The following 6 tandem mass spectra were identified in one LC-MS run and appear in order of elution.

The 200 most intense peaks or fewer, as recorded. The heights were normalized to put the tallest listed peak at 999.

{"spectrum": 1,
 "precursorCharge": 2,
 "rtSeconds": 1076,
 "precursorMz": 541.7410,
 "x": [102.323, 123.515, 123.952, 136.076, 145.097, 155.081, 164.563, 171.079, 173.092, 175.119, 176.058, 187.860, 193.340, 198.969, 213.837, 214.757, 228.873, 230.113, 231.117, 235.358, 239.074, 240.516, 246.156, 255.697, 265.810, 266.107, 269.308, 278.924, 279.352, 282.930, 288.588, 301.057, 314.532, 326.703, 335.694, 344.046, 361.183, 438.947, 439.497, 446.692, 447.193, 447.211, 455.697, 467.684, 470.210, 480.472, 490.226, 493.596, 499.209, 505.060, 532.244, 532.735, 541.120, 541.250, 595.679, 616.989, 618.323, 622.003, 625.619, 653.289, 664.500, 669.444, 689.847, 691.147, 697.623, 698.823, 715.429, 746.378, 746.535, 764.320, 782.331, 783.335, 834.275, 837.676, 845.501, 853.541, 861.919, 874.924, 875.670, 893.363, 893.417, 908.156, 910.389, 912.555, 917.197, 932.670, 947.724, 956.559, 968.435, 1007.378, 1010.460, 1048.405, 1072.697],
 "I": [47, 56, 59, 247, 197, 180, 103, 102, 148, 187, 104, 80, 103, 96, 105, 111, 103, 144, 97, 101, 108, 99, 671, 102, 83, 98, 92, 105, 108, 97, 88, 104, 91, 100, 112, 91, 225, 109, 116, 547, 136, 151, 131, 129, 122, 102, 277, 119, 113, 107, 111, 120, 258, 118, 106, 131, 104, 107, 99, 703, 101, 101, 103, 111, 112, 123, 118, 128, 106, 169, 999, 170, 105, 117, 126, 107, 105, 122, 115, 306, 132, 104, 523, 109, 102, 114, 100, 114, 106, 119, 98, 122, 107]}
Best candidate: ATQEYEDAR
Estimated confidence: very strong, 99%
Backbone bonds with an ion: 7 of 8 | Protein's organism: Chlamydomonas reinhardtii
Peaks accounted for: 782.331 [y6], 653.289 [y5], 246.156 [y2], 446.692 [y7-H2O^2+], 910.389 [y7], 893.363 [y7-NH3], 490.226 [y4], 136.076 [Y immonium], 361.183 [y3], 145.097 [a2], 175.119 [y1], 155.081 [b2-H2O], 783.335 [y6 isotope], 764.320 [y6-H2O], 173.092 [b2], 230.113 [internal TQ], 447.193 [y7-H2O^2+ isotope], 455.697 [y7^2+], 532.735 [parent-H2O^2+]

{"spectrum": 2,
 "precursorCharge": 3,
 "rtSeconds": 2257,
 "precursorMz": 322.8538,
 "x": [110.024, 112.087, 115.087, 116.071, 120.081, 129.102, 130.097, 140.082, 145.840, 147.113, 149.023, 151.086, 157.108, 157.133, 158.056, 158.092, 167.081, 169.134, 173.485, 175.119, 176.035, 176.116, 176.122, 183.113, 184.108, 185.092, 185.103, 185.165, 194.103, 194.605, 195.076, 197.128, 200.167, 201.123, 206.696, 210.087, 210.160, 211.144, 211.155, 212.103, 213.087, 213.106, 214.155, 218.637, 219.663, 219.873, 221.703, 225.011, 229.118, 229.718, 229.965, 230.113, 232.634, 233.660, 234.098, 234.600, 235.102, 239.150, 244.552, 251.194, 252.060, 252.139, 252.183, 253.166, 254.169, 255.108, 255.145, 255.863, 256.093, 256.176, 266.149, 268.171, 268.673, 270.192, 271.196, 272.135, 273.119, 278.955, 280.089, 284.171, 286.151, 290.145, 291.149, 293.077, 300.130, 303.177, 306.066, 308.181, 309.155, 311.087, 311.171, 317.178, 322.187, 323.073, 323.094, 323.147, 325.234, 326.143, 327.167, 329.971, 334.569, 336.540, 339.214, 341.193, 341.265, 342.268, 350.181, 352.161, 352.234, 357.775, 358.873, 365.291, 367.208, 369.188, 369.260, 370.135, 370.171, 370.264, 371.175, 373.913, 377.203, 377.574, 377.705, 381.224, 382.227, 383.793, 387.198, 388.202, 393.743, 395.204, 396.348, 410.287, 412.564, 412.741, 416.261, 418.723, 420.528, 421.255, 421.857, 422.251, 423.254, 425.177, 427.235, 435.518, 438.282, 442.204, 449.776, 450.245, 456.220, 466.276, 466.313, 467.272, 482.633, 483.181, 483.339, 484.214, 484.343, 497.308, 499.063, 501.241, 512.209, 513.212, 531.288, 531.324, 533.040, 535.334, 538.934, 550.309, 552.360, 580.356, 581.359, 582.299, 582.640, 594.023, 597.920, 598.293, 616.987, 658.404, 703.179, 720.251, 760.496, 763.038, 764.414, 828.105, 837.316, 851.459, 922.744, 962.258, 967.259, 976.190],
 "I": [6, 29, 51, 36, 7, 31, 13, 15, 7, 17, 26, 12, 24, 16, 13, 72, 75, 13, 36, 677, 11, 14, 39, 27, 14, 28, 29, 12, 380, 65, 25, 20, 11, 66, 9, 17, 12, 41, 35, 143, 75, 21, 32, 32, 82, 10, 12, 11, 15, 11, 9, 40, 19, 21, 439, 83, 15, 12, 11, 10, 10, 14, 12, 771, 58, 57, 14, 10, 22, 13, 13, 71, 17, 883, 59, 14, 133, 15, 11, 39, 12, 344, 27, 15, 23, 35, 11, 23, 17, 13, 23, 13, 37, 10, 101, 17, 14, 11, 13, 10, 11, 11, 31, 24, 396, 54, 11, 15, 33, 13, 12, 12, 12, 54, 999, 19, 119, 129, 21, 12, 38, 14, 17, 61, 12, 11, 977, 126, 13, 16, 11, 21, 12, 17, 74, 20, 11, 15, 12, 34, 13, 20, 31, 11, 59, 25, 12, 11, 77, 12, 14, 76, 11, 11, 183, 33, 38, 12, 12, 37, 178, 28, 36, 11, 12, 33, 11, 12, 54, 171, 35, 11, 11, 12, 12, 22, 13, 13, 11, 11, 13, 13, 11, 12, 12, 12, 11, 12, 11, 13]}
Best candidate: LRVPNPDR
Estimated confidence: very strong, 99%
Backbone bonds with an ion: 7 of 7 | Protein's organism: Chlamydomonas reinhardtii
Peaks accounted for: 369.260 [b3], 387.198 [y3], 270.192 [b2], 253.166 [b2-NH3], 175.119 [y1], 341.265 [a3], 194.103 [y3^2+], 290.145 [y2], 580.356 [b5], 212.103 [internal PN], 273.119 [y2-NH3], 370.264 [b3 isotope], 388.202 [y3 isotope], 370.171 [y3-NH3], 467.272 [internal RVPN], 213.087 [internal PD], 158.092 [y1-NH3], 194.605 [y3^2+ isotope], 271.196 [b2 isotope], 254.169 [b2-NH3 isotope], 342.268 [a3 isotope], 369.188 [y3-H2O], 552.360 [a5], 176.122 [y1 isotope], 501.241 [y4], 581.359 [b5 isotope], 352.234 [b3-NH3], 484.214 [y4-NH3], 427.235 [y7^2+], 112.087 [R-NH3 immonium], 185.092 [internal PD-CO], 291.149 [y2 isotope], 157.108 [y1-H2O], 311.171 [internal VPN], 598.293 [y5], 371.175 [y3-NH3 isotope], 213.106 [internal PN isotope], 233.660 [b4^2+], 418.723 [y7-NH3^2+], 197.128 [internal VP], 309.155 [internal PNP], 184.108 [internal PN-CO], 466.313 [b4], 272.135 [y2-H2O], 169.134 [internal VP-CO], 256.176 [internal RV], 317.178 [parent-NH3^3+], 252.183 [b2-H2O]

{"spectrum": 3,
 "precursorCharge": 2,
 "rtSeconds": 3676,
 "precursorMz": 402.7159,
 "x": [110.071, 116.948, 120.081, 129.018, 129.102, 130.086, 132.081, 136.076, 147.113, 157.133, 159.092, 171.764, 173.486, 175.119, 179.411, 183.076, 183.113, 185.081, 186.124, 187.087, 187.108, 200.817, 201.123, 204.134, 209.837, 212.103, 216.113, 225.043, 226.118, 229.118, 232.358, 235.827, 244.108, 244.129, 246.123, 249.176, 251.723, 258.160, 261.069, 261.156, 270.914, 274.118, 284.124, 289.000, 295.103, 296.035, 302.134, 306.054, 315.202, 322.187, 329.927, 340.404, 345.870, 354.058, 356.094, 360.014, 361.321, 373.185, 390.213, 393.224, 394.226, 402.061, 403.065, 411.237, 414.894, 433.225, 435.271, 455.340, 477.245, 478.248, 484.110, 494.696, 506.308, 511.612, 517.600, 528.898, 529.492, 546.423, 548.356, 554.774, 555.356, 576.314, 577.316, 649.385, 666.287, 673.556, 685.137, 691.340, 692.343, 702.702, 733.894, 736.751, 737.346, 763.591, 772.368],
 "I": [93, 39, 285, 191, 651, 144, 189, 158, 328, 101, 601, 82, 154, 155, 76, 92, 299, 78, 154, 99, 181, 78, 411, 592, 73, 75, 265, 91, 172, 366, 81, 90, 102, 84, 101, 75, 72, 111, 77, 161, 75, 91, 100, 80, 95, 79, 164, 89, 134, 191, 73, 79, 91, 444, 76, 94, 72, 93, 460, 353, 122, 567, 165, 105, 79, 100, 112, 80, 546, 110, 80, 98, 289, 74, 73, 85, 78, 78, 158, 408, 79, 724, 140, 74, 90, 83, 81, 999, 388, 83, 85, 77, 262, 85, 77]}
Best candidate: LDVSWGK
Estimated confidence: very strong, 99%
Backbone bonds with an ion: 6 of 6 | Protein's organism: Chlamydomonas reinhardtii
Peaks accounted for: 691.340 [y6], 576.314 [y5], 129.102 [y1-H2O], 159.092 [W immonium], 204.134 [y2], 477.245 [y4], 390.213 [y3], 201.123 [a2], 692.343 [y6 isotope], 229.118 [b2], 147.113 [y1], 187.108 [y2-NH3], 302.134 [internal DVS], 186.124 [y2-H2O], 130.086 [y1-NH3], 577.316 [y5 isotope], 478.248 [y4 isotope], 284.124 [internal DVS-H2O], 373.185 [y3-NH3]

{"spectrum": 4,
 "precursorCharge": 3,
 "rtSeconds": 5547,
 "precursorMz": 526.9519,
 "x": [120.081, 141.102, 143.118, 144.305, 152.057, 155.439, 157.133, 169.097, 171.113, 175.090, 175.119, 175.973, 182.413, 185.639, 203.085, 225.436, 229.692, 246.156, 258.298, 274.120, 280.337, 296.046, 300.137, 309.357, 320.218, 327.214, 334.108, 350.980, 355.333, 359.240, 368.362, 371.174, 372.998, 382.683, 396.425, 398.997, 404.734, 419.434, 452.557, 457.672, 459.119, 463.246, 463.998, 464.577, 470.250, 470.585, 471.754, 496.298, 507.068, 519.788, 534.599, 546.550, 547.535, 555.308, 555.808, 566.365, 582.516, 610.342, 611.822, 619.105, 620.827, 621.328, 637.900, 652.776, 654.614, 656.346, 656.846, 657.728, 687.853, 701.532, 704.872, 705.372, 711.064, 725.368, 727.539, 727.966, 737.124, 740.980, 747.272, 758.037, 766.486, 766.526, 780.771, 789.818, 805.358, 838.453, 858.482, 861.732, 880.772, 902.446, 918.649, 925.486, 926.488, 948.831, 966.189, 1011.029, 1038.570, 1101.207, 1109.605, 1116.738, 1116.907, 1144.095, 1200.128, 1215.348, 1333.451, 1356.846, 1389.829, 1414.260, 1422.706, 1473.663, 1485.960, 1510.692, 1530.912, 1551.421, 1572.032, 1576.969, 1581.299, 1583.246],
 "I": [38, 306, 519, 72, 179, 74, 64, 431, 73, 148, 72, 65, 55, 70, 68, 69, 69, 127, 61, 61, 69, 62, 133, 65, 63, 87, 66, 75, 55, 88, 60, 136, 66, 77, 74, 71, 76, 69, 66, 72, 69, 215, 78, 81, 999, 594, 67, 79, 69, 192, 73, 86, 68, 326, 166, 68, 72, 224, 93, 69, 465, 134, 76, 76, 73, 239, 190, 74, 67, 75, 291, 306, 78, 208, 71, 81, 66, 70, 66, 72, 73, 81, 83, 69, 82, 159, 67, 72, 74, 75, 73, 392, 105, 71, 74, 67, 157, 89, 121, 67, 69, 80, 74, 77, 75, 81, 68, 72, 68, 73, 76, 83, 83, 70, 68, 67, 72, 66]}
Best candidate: GIPAMALSLDNHLAR
Estimated confidence: very strong, 99%
Backbone bonds with an ion: 13 of 14 | Protein's organism: Chlamydomonas reinhardtii
Peaks accounted for: 470.250 [y13^3+], 470.585 [y13^3+ isotope], 143.118 [a2], 620.827 [y11^2+], 169.097 [internal PA], 925.486 [y8], 555.308 [y10^2+], 141.102 [internal PA-CO], 705.372 [y13^2+ isotope], 704.872 [y13^2+], 656.346 [y12^2+], 610.342 [y5], 463.246 [y8^2+], 725.368 [y6], 519.788 [y9^2+], 656.846 [y12^2+ isotope], 555.808 [y10^2+ isotope], 838.453 [y7], 1038.570 [y9], 175.090 [internal AM-CO], 371.174 [internal PAMA], 621.328 [y11^2+ isotope], 300.137 [internal PAM], 246.156 [y2], 1109.605 [y10], 926.488 [y8 isotope], 611.822 [y11-H2O^2+], 359.240 [y3], 496.298 [y4], 171.113 [b2], 175.119 [y1], 203.085 [internal AM], 274.120 [internal AMA]

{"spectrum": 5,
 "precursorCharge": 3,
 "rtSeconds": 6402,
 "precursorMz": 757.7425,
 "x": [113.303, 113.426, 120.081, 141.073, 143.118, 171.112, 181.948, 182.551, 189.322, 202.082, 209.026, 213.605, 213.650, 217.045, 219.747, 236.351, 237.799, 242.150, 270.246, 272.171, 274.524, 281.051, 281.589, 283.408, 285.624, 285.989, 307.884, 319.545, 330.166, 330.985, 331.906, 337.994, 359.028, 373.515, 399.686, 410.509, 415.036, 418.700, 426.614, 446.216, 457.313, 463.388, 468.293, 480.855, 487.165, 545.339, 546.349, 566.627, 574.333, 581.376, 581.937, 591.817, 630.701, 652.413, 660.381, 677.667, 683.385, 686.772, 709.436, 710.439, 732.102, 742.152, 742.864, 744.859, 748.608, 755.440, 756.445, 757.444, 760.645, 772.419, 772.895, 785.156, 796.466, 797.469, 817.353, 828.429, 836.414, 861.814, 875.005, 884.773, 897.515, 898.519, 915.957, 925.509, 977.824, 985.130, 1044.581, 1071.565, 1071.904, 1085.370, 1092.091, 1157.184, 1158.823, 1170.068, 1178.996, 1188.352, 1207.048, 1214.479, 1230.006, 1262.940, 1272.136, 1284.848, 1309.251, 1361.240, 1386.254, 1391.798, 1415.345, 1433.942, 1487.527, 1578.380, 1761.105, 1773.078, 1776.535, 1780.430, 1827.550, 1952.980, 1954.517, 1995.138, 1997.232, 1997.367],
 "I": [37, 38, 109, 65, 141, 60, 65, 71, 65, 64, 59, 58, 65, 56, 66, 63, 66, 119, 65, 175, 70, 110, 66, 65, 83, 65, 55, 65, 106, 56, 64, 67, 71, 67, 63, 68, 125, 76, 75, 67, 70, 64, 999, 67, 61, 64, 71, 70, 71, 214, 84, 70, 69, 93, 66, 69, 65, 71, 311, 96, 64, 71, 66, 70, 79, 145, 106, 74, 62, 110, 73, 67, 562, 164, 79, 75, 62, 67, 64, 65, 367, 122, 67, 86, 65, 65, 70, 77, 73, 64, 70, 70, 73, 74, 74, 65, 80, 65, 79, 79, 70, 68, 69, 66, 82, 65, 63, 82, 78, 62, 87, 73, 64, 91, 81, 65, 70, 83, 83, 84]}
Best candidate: AVLQSVQQATSNFTSGAIPVPR
Estimated confidence: strong, 90%
Backbone bonds with an ion: 10 of 21 | Protein's organism: Chlamydomonas reinhardtii
Peaks accounted for: 468.293 [y4], 796.466 [y8], 897.515 [y9], 709.436 [y7], 581.376 [y5], 272.171 [y2], 797.469 [y8 isotope], 143.118 [a2], 898.519 [y9 isotope], 242.150 [internal GAI], 120.081 [F immonium], 710.439 [y7 isotope], 652.413 [y6], 925.509 [b9], 828.429 [y16-H2O^2+], 1044.581 [y10], 171.112 [b2]

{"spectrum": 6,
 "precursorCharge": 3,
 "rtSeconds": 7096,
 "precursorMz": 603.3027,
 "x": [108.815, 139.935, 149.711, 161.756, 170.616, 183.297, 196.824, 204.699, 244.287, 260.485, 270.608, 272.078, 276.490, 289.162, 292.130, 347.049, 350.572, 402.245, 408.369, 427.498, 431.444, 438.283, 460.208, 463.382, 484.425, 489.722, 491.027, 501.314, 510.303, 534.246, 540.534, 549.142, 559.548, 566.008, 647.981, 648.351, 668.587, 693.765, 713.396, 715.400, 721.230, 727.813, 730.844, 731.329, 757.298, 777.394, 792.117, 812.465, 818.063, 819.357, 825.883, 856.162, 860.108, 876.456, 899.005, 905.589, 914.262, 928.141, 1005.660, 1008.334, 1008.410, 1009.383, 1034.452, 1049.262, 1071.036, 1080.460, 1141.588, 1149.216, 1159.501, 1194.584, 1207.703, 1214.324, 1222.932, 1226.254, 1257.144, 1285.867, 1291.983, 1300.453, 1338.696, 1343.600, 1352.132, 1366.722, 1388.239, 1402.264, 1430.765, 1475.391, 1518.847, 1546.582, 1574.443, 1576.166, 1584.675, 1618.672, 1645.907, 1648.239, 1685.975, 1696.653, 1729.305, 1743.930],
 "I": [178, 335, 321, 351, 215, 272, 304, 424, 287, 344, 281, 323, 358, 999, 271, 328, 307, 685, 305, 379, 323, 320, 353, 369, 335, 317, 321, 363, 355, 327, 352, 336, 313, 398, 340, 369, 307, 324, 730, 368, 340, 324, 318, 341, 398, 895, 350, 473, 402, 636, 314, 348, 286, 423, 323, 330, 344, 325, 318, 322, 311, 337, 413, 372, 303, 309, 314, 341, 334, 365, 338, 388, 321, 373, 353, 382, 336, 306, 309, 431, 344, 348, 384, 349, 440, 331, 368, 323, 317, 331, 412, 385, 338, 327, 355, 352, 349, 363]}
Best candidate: VTDAATMEIVEM(+15.99)VLGGR
Estimated confidence: strong, 90%
Backbone bonds with an ion: 7 of 16 | Protein's organism: Chlamydomonas reinhardtii
Peaks accounted for: 289.162 [y3], 777.394 [y7], 713.396 [y7-CH4SO], 402.245 [y4], 819.357 [b8], 812.465 [y8-CH4SO], 876.456 [y8], 648.351 [y6], 501.314 [y5]

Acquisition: Sampled organism(s): Chlamydomonas reinhardtii. The sample: material: soluble secretome of mating gametes; extract: SDS-PAGE gel slice, tryptic digest. Peptides were produced with trypsin as the protease. Which instrument? Orbitrap Fusion.